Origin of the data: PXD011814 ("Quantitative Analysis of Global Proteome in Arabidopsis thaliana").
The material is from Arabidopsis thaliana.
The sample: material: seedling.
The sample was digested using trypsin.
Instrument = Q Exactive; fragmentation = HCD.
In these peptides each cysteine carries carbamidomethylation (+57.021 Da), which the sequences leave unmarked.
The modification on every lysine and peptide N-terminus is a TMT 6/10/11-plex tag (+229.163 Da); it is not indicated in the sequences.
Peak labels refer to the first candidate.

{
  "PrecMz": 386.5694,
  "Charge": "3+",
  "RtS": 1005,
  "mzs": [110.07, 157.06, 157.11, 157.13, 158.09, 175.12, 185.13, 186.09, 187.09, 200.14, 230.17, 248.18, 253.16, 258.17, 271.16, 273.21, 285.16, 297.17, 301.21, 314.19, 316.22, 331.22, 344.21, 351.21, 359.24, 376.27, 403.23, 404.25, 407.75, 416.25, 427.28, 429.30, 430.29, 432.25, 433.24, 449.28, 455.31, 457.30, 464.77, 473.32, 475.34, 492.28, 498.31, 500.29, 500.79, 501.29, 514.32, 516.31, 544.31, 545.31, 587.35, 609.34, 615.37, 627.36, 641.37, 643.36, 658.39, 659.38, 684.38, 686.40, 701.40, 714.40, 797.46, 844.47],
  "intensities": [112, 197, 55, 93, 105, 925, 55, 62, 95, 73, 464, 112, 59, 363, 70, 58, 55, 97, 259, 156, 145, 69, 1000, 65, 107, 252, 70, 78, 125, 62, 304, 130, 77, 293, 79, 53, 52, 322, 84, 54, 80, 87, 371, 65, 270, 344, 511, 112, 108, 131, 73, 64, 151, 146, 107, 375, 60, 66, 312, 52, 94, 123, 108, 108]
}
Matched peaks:
175.12  y1
331.22  y2
258.17  y4++
701.40  y6
351.21  y6++
407.75  y7++
344.21  b1
457.30  b2
514.32  b3
643.36  b4
714.40  b5
157.11  y1-H2O
158.09  y1-NH3
314.19  y2-NH3
427.28  y3-NH3
498.31  y4-NH3
627.36  y5-NH3
684.38  y6-NH3
797.46  y7-NH3
316.22  a1
429.30  a2
157.13  internal AL-CO
185.13  internal AL
230.17  tag ion
Peptide: NLGEALRR (prob. 99%)
Calculated mass: 1156.6879 Da | Precursor mass error: -1.4 ppm | Order taken from the database: none